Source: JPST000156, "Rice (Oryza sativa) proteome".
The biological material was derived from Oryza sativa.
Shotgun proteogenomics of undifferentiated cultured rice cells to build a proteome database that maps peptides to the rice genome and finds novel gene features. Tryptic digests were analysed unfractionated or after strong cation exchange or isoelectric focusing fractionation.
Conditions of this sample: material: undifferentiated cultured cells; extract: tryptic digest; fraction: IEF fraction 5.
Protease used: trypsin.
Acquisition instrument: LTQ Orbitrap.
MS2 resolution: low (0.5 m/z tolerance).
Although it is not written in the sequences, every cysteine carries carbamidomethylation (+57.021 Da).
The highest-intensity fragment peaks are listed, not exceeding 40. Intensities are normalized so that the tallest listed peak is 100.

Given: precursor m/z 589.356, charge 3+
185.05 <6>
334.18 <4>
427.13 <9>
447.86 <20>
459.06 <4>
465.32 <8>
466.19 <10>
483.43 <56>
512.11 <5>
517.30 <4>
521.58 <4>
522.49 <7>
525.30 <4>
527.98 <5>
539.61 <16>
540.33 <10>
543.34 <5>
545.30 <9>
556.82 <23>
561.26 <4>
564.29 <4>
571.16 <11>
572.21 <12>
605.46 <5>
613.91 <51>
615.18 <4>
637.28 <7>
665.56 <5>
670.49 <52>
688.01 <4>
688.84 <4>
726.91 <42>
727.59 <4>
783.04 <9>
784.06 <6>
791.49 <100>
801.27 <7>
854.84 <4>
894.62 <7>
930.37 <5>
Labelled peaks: y8 894.62; y8(2+) 447.86; y9(2+) 483.43; y10(2+) 556.82; y11(2+) 613.91; y12(2+) 670.49; y13(2+) 726.91; y14(2+) 791.49; b2 185.05; b4 427.13; b5 540.33; b7 801.27; b6-NH3 637.28
ID: ALELLNFAPLNGKPIR, 90%
Cleavages seen: 7 of 15; Precursor neutral mass: 1765.046 Da